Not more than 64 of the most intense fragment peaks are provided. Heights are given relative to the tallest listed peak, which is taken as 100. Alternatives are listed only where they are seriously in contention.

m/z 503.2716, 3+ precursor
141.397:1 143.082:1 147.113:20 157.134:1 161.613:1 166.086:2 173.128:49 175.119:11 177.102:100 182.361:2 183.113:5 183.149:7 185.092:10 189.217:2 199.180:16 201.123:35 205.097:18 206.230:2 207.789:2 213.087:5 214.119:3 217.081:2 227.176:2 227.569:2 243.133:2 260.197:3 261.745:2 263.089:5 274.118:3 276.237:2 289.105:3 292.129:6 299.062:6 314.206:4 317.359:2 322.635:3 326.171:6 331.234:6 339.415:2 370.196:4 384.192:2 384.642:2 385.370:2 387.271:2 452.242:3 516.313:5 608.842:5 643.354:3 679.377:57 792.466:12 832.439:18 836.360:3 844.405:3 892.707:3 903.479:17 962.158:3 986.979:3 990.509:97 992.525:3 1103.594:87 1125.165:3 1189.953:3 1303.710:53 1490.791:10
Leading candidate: GFSLLSAEDKEALK
Certainty: near certain
Other candidates: -
Elemental formula: C67H110N16O23
Precursor mass error: -0.0 ppm
Explained intensity: 73%
Bond coverage: 9 of 13
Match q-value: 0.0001
From protein: Poly [ADP-ribose] polymerase 1 (Parp1, P11103)
Species: Mus musculus
Fragment annotation: 147.113 y1+ | 260.197 y2+ | 331.234 y3+ | 832.439 y7+ | 903.479 y8+ | 452.242 y8++ | 990.509 y9+ | 1103.594 y10+ | 608.842 y11++ | 1303.710 y12+ | 205.097 b2+ | 292.129 b3+ | 314.206 y3-NH3+ | 643.354 y12-H2O++ | 274.118 b3-H2O+ | 177.102 a2+ | 173.128 internal SL-CO | 183.113 internal SL-H2O | 199.180 internal LL-CO | 201.123 internal SL | 227.176 internal LL

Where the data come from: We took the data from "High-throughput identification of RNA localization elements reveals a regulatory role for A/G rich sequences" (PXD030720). Sample origin: Mus musculus. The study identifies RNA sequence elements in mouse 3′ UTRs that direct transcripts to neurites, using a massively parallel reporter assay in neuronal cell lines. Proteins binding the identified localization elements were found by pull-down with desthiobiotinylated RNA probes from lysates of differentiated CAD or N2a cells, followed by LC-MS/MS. Recorded for this sample: material: RNA pull-down eluate from differentiated neuronal cell lysate; extract: desthiobiotinylated RNA affinity purification. The protein sample was treated with trypsin for digestion. Instrument of acquisition: Q Exactive HF. Processing: isotope clusters collapsed and converted to charge 1; other peaks left as measured.